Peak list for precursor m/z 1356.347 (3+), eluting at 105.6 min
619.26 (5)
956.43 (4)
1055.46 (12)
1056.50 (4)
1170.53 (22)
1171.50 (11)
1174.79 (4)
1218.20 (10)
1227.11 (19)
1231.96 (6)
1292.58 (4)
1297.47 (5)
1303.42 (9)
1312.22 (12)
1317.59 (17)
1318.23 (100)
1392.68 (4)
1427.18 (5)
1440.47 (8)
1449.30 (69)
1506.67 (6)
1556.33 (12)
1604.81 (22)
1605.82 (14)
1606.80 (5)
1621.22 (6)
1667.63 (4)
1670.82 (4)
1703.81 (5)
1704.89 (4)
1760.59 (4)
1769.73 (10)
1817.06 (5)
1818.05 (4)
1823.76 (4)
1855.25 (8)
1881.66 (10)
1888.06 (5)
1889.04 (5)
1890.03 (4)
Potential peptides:
1. DSRGNPTVEVDLTTETGIHR[Deamidated]AIVPSGASTGIWEALEMR (very low, 30%)
Observed mass: 4066.019 Da
What each peak is:
619.26 (5) [y5]
956.43 (4) [b9]
1055.46 (12) [b10]
1056.50 (4) [b10 iso1]
1170.53 (22) [b11]
1171.50 (11) [b11 iso1]
1174.79 (4) [?]
1218.20 (10) [y34 3+ or y23-H2O 2+]
1227.11 (19) [y23 2+]
1231.96 (6) [?]
1292.58 (4) [y11]
1297.47 (5) [?]
1303.42 (9) [?]
1312.22 (12) [?]
1317.59 (17) [?]
1318.23 (100) [y37 3+]
1392.68 (4) [y26 2+]
1427.18 (5) [?]
1440.47 (8) [y27-H2O 2+]
1449.30 (69) [y27 2+]
1506.67 (6) [y28 2+]
1556.33 (12) [y29 2+]
1604.81 (22) [y15]
1605.82 (14) [y15 iso1]
1606.80 (5) [?]
1621.22 (6) [?]
1667.63 (4) [?]
1670.82 (4) [y31 2+]
1703.81 (5) [y16]
1704.89 (4) [y16 iso1]
1760.59 (4) [?]
1769.73 (10) [y33 2+]
1817.06 (5) [?]
1818.05 (4) [?]
1823.76 (4) [?]
1855.25 (8) [y35 2+]
1881.66 (10) [b36 2+]
1888.06 (5) [y18]
1889.04 (5) [y18 iso1]
1890.03 (4) [?]

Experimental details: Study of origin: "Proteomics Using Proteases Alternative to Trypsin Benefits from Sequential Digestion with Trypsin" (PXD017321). Taxonomy: Schizosaccharomyces pombe OY26. Sample conditions: strain: oy26; material: whole cell lysate; extract: in-gel digest with AspN. The proteins underwent Asp-N digestion. Recorded with CID fragmentation (instrument: LTQ Orbitrap Elite). Fragment masses are of low resolution, good to about 0.5 m/z.